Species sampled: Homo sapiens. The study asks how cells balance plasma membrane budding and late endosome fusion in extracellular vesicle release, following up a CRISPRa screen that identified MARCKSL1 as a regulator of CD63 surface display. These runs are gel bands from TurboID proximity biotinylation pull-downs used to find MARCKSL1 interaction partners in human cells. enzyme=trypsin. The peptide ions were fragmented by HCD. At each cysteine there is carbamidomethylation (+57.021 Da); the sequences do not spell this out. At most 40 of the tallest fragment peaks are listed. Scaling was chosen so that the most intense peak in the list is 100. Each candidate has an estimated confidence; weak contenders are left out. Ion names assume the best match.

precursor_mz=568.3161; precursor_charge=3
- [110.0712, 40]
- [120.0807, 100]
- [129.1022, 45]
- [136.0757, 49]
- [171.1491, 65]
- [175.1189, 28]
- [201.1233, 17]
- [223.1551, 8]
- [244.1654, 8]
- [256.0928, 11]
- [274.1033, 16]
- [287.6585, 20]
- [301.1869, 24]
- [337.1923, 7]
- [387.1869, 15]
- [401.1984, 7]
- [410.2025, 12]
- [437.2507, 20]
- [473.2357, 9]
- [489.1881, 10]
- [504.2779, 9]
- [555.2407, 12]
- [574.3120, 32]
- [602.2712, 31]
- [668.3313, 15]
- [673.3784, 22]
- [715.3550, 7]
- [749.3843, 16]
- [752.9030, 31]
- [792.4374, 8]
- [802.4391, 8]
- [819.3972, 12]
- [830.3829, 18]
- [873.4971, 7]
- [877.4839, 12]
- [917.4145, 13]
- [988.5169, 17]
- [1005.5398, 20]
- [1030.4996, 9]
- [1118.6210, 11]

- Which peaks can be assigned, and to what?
  244.17 [y2 +PK] | 301.19 [y3 +G] | 473.24 [y5 +GD] | 749.38 [y7 +YL] | 877.48 [y8 +K] | 1005.54 [y9 +Q] | 1118.62 [y10 +I] | 752.90 [y14^2] | 802.44 [y15^2 +V] | 129.10 [y1-H2O] | 988.52 [y9-NH3] | 171.15 [a2] | 256.09 [GSE-H2O internal] | 274.10 [GSE internal] | 387.19 [GSEL internal] | 136.08 [imm(Y)]

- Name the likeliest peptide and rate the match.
  VVGSELIQKYLGDGPK
Confidence in the match: confident, 99%
Competing matches: none

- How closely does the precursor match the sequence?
  The calculated m/z is 568.3173, so the error is -2.1 ppm.